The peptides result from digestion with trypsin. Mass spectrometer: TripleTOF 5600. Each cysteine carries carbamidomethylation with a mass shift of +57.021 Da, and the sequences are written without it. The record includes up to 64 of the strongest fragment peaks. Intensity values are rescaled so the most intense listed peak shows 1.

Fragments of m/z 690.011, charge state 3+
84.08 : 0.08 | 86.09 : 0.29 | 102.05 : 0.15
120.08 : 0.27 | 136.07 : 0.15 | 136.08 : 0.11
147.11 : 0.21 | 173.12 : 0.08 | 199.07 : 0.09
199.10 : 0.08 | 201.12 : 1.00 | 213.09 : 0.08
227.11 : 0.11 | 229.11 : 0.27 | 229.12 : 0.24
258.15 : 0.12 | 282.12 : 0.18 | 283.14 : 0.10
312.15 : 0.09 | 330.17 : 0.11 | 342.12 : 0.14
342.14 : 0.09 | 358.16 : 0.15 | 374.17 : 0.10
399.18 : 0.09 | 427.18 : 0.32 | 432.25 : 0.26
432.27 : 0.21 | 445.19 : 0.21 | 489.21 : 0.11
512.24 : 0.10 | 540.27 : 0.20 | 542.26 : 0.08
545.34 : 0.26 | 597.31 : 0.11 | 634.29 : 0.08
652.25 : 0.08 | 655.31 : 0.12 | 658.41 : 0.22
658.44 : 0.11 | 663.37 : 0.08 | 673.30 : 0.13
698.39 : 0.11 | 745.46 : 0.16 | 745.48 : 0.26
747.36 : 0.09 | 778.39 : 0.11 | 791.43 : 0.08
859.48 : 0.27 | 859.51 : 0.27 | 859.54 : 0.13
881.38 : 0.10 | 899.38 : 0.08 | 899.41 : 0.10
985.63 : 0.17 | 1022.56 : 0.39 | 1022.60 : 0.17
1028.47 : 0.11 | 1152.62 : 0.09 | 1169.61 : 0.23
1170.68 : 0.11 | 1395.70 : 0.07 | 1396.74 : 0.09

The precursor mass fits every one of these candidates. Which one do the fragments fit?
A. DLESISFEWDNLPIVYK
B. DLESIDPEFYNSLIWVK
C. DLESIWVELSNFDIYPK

B, which is DLESIDPEFYNSLIWVK. Number of matched b and y ions: 3 for A, 11 for B and 3 for C.

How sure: almost certain
Peak assignments: immonium L/I at 86.09 | immonium Y at 136.08 | a(2)+ at 201.12 | b(2)+ at 229.12 | a(3)+ at 330.17 | b(3)+ at 358.16 | b(4)-H2O+ at 427.18 | y(3)+ at 432.25 | b(4)+ at 445.19 | b(5)-H2O+ at 540.27 | y(4)+ at 545.34 | y(5)+ at 658.44 | b(6)+ at 673.30 | y(6)+ at 745.46 | y(12)-NH3++ at 747.36 | y(7)+ at 859.51 | b(8)-H2O+ at 881.38 | b(8)+ at 899.41 | y(8)+ at 1022.56 | b(9)-H2O+ at 1028.47 | y(9)-NH3+ at 1152.62 | y(9)+ at 1169.61 | y(11)+ at 1395.70